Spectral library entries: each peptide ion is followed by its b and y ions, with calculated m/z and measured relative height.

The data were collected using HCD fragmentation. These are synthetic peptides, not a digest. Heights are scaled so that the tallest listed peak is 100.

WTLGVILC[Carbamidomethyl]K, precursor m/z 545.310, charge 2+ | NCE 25
147.113 : 6 y1+,
288.134 : 43 b2+,
307.143 : 25 y2+,
401.218 : 2 b3+,
401.746 : 5 y7++,
420.228 : 20 y3+,
458.240 : 3 b4+,
533.312 : 35 y4+,
557.308 : 5 b5+,
632.380 : 10 y5+,
670.392 : 1 b6+,
689.401 : 57 y6+,
802.486 : 100 y7+,
903.533 : 32 y8+

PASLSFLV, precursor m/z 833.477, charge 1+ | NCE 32
169.097 : 29 b2+,
231.170 : 11 y2+,
256.129 : 100 b3+,
369.213 : 44 b4+,
456.245 : 43 b5+,
603.314 : 43 b6+,
716.398 : 17 b7+

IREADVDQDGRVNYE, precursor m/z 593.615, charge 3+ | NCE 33
148.060 : 27 y1+,
270.192 : 4 b2+,
293.153 : 7 b5++,
311.124 : 16 y2+,
342.687 : 3 b6++,
399.235 : 3 b3+,
400.201 : 7 b7++,
425.167 : 1 y3+,
470.272 : 6 b4+,
585.299 : 100 b5+,
628.305 : 8 b11++,
677.839 : 3 b12++,
680.336 : 3 y5+,
684.367 : 33 b6+,
734.861 : 46 b13++,
737.358 : 15 y6+,
799.394 : 48 b7+,
816.392 : 11 b14++,
833.377 : 1 y14++,
852.385 : 50 y7+,
927.453 : 3 b8+,
980.443 : 8 y8+,
1042.480 : 5 b9+,
1095.470 : 3 y9+

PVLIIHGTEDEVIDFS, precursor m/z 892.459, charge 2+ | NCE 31
197.128 : 52 b2+,
253.118 : 34 y2+,
310.213 : 31 b3+,
368.145 : 5 y3+,
423.297 : 16 b4+,
480.779 : 2 b9++,
481.229 : 2 y4+,
536.381 : 9 b5+,
538.293 : 19 b10++,
602.814 : 100 b11++,
652.348 : 32 b12++,
673.440 : 16 b6+,
708.890 : 3 b13++,
730.461 : 4 b7+,
766.404 : 20 b14++,
831.509 : 5 b8+,
839.938 : 3 b15++,
960.551 : 6 b9+,
1075.578 : 12 b10+,
1204.621 : 73 b11+,
1303.689 : 65 b12+,
1416.773 : 14 b13+,
1531.800 : 24 b14+

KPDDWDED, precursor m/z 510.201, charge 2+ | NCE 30
134.045 : 73 y1+,
226.155 : 13 b2+,
263.087 : 9 y2+,
321.648 : 4 b5++,
341.182 : 8 b3+,
378.114 : 3 y3+,
379.161 : 4 b6++,
456.209 : 16 b4+,
642.288 : 29 b5+,
757.315 : 100 b6+,
886.358 : 44 b7+

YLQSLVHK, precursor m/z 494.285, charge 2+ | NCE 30
147.113 : 13 y1+,
277.155 : 48 b2+,
284.172 : 32 y2+,
356.211 : 15 y6++,
383.240 : 10 y3+,
405.213 : 10 b3+,
412.753 : 23 y7++,
583.356 : 61 y5+,
711.415 : 100 y6+,
824.499 : 31 y7+,
841.457 : 7 b7+

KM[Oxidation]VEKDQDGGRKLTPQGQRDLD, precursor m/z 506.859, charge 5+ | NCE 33
134.045 : 63 y1+,
247.129 : 2 y2+,
276.138 : 4 b2+,
352.172 : 1 y6++,
374.189 : 11 b6++,
375.206 : 6 b3+,
438.218 : 8 b7++,
463.570 : 2 b12+++,
464.728 : 14 y8++,
495.271 : 6 y13+++,
495.732 : 23 b8++,
501.265 : 8 b13+++,
504.249 : 9 b4+,
514.278 : 11 y14+++,
518.257 : 26 y4+,
534.947 : 25 b14+++,
552.620 : 3 y15+++,
567.298 : 17 b15+++,
571.794 : 50 y10++,
609.984 : 2 b16+++,
628.991 : 4 b17+++,
632.344 : 5 b5+,
646.315 : 17 y5+,
703.337 : 100 y6+,
719.361 : 8 y19+++,
747.371 : 4 b6+,
751.393 : 3 b13++,
801.917 : 3 b14++,
831.396 : 7 y7+,
928.448 : 3 y8+

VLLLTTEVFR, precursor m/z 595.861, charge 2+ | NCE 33
175.119 : 10 y1+,
213.160 : 95 b2+,
322.187 : 4 y2+,
326.244 : 34 b3+,
376.701 : 2 y6++,
421.256 : 9 y3+,
439.328 : 2 b4+,
550.298 : 9 y4+,
651.346 : 29 y5+,
752.394 : 100 y6+,
865.478 : 79 y7+,
978.562 : 87 y8+,
1091.646 : 7 y9+

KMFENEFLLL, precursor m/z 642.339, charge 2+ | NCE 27
132.102 : 11 y1+,
245.186 : 30 y2+,
390.173 : 2 b6++,
463.707 : 5 b7++,
520.250 : 4 b8++,
536.254 : 2 b4+,
576.792 : 2 b9++,
779.339 : 16 b6+,
926.408 : 36 b7+,
1039.492 : 100 b8+,
1152.576 : 22 b9+

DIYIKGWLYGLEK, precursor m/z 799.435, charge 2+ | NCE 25
147.113 : 12 y1+,
229.118 : 21 b2+,
276.155 : 16 y2+,
389.239 : 5 y3+,
392.182 : 100 b3+,
446.261 : 15 y4+,
505.266 : 36 b4+,
547.306 : 14 y9++,
576.808 : 1 b9++,
603.848 : 22 y10++,
605.319 : 1 b10++,
609.324 : 16 y5+,
633.361 : 5 b5+,
685.379 : 82 y11++,
690.382 : 10 b6+,
722.408 : 13 y6+,
726.382 : 2 b12++,
741.921 : 32 y12++,
876.461 : 6 b7+,
908.488 : 13 y7+,
965.509 : 92 y8+,
989.545 : 7 b8+,
1093.604 : 48 y9+,
1152.609 : 4 b9+,
1206.688 : 14 y10+,
1322.714 : 3 b11+,
1369.751 : 4 y11+,
1451.757 : 3 b12+

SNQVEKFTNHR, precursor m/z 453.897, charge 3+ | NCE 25
156.593 : 2 y2++,
175.119 : 8 y1+,
202.082 : 38 b2+,
213.614 : 2 y3++,
264.138 : 5 y4++,
312.178 : 7 y2+,
330.141 : 15 b3+,
337.672 : 8 y5++,
401.720 : 20 y6++,
426.221 : 18 y3+,
429.209 : 5 b4+,
466.241 : 48 y7++,
515.775 : 92 y8++,
527.268 : 24 y4+,
558.252 : 4 b5+,
579.804 : 100 y9++,
636.826 : 19 y10++,
674.337 : 24 y5+,
802.432 : 7 y6+,
833.415 : 1 b7+,
931.474 : 5 y7+